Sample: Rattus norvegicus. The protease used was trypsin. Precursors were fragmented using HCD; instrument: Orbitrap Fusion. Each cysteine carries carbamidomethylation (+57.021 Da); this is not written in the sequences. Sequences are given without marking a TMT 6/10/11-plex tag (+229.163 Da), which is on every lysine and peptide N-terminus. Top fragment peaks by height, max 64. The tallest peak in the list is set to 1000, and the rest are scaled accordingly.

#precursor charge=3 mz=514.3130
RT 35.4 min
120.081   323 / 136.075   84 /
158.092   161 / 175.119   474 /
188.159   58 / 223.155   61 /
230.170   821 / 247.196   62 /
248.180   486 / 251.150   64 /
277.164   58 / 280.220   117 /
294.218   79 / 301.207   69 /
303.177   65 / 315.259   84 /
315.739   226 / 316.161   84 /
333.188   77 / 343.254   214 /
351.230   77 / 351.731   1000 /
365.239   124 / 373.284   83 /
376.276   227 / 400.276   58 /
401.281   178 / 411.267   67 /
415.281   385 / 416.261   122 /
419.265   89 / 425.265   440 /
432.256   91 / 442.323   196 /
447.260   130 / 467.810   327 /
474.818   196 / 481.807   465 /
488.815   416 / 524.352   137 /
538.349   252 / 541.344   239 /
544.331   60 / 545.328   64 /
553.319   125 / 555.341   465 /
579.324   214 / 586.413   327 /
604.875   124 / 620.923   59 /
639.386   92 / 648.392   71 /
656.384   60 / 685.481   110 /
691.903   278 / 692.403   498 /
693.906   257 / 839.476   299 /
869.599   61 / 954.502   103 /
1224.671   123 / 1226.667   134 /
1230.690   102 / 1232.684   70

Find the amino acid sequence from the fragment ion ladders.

With a charge of 3+, the precursor at m/z 514.3130 amounts to 1539.917 Da as a neutral molecule.

Beginning at water plus a proton (19.018), read the y ions from the C-terminus:
y1 175.119: +156.101 = R
y3 333.188: +158.069 = maybe A + S, or G + T; order not shown
y4 432.256: +99.068 = V
y5 579.324: +147.068 = F
y6 692.403: +113.079 = L/I
y7 839.476: +147.073 = F
y8 954.502: +115.026 = D
From the end of the y ladder to the whole peptide (MH+): 586.42 = K(+229.16) with the terminal +229.16

Sequence with mass gaps: KDFLFV{158.069}R. L stands for leucine or isoleucine, which have the same mass.

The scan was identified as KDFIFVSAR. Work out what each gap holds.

The gap of 158.069 is SA, calculated 158.069.
Whole peptide: calculated 1539.918 Da, measured 1539.917.

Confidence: almost certain, 99%
Marked peaks: 120.081 is imm(F) | 158.092 is y1-NH3 | 175.119 is y1 | 230.170 is intact tag | 294.218 is b1++ | 316.161 is y3-NH3 | 333.188 is y3 | 351.731 is b2++ | 416.261 is b3-H2O++ | 425.265 is b3++ | 432.256 is y4 | 447.260 is internal IFVS | 481.807 is b4++ | 555.341 is b5++ | 579.324 is y5 | 604.875 is b6++ | 639.386 is b7-H2O++ | 648.392 is b7++ | 692.403 is y6 | 839.476 is y7 | 954.502 is y8